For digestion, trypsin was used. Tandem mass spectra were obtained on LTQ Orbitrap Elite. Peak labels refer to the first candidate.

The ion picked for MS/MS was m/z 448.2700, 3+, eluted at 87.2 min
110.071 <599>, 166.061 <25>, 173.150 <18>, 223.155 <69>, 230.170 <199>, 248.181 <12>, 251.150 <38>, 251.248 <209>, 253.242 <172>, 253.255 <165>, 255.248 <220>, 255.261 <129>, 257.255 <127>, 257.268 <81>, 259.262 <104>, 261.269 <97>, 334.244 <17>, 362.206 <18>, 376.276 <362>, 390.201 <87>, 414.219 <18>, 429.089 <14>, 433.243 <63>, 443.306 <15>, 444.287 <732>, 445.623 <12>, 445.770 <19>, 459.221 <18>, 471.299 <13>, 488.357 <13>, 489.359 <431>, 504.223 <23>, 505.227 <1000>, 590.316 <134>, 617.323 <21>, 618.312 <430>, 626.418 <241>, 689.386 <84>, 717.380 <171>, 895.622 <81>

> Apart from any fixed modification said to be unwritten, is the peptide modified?
Yes, list a TMT 6/10/11-plex tag on the N-terminus, carbamidomethylation on C1 and a TMT 6/10/11-plex tag on K7.

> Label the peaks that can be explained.
376.276 y1 +K[TMT6plex]
489.359 y2 +L
626.418 y3 +H
390.201 b1 +[TMT6plex]-C[Carbamidomethyl]
505.227 b2 +D
618.312 b3 +L
717.380 b4 +V
362.206 a1
590.316 a3
689.386 a4
223.155 int HL-CO
251.150 int HL
110.071 immonium H
230.170 tag ion

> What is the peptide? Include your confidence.
1) [TMT6plex]-C[Carbamidomethyl]DLVHLK[TMT6plex] (prob. 0.99)

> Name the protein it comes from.
Granulin b (A0A3Q2DTQ9), residues 139 to 145.

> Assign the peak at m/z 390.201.
That's b1 at m/z 390.201, in other words the first residue (C), charge 1+.